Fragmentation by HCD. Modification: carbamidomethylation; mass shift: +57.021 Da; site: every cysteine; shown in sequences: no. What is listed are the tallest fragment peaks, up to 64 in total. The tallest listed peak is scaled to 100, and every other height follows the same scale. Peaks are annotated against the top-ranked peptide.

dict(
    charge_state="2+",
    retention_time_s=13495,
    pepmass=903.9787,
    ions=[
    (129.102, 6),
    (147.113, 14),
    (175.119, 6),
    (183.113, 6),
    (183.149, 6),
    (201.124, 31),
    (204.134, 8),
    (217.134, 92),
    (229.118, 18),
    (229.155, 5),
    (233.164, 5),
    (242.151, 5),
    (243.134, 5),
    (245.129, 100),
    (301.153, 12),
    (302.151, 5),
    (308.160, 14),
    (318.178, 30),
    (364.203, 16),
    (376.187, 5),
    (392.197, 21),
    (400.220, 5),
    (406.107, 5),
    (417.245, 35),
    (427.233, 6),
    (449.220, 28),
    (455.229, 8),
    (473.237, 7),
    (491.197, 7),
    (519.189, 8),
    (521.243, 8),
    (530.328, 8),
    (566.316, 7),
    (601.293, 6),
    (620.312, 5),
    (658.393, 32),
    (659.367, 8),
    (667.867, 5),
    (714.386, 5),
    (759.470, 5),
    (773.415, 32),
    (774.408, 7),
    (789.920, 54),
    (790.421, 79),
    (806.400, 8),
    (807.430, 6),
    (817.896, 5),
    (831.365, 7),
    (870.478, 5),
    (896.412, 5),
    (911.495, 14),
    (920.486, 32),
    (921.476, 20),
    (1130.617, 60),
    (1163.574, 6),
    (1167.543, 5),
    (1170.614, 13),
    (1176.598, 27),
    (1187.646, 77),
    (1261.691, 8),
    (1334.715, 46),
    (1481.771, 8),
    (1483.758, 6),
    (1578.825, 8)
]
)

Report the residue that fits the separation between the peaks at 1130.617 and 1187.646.
Taking the difference yields 57.029, in agreement with glycine (G), residue mass 57.021.

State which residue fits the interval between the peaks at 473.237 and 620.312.
The gap comes to 147.075. The residue that fits is phenylalanine (F), residue mass 147.068.

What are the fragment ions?
147.113 y1 +K | 204.134 y2 +G | 318.178 y3 +N | 417.245 y4 +V | 530.328 y5 +I | 658.393 y7 +GA | 773.415 y8 +D | 920.486 y9 +F | 1130.617 y11 +PL | 1187.646 y12 +G | 1334.715 y13 +F | 667.867 y13(2+) | 1481.771 y14 +F | 1578.825 y15 +P | 789.920 y15(2+) | 229.118 b2 +EV | 473.237 b4 +PF | 620.312 b5 +F | 129.102 y1-H2O | 301.153 y3-NH3 | 400.220 y4-NH3 | 1170.614 y12-NH3 | 308.160 b3-H2O | 455.229 b4-H2O | 201.124 a2 | 217.134 internal-PF-CO | 242.151 internal-GAI | 245.129 internal-PF | 302.151 internal-FGP | 376.187 internal-LFD | 392.197 internal-PFF | 449.220 internal-PFFG | 790.421 y15(2+) iso1

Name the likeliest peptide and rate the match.
EVPFFGPLFDGAIVNGK [99%]

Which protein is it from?
Ral GTPase-activating protein subunit alpha-1 (RALGAPA1, Q6GYQ0), residues 1950 to 1966.

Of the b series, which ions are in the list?
b2, b4 and b5.